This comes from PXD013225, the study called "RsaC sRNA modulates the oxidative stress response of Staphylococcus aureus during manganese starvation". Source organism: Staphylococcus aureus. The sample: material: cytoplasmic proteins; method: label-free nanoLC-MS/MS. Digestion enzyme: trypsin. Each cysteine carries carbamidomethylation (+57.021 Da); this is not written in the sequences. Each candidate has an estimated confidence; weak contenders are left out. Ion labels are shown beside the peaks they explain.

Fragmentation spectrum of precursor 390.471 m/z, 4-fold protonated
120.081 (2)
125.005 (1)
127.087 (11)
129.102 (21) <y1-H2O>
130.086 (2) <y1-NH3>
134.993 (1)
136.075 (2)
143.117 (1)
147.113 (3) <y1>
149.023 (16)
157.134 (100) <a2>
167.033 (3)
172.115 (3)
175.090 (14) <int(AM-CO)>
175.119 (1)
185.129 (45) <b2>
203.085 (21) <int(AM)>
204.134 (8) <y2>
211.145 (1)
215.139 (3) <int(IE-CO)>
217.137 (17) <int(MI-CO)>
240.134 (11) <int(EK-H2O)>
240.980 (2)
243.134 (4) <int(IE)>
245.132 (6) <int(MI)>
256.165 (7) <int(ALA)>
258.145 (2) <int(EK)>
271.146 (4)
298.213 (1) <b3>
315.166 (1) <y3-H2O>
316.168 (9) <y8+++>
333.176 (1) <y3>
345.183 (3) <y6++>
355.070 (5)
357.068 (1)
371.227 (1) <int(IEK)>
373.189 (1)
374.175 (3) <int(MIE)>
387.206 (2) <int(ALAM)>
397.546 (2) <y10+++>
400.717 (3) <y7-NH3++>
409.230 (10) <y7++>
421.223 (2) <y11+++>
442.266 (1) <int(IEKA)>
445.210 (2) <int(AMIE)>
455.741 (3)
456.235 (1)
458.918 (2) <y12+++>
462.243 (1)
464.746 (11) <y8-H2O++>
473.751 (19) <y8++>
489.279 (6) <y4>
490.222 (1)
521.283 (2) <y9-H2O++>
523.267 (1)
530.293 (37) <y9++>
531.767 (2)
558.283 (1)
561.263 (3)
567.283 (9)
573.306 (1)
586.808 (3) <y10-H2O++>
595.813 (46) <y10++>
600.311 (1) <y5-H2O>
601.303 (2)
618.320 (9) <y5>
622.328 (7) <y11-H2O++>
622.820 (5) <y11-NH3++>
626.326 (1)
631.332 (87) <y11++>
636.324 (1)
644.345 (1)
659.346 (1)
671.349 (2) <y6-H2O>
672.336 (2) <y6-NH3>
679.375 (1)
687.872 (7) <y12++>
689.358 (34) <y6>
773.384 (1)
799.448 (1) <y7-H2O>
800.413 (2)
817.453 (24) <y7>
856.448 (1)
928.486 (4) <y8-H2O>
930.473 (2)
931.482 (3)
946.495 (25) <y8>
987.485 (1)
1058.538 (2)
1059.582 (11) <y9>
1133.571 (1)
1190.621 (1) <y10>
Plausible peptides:
1. IALAMIEKAEREGK	secure, 99%
PTMs: none | Elemental formula: C67H119N19O21S | Calculated monoisotopic mass: 1557.8549 Da | Matched intensity: 86% | Bond coverage: 12 of 13 | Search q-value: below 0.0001 | Protein's organism: Staphylococcus aureus | Observed mass: 1557.855 Da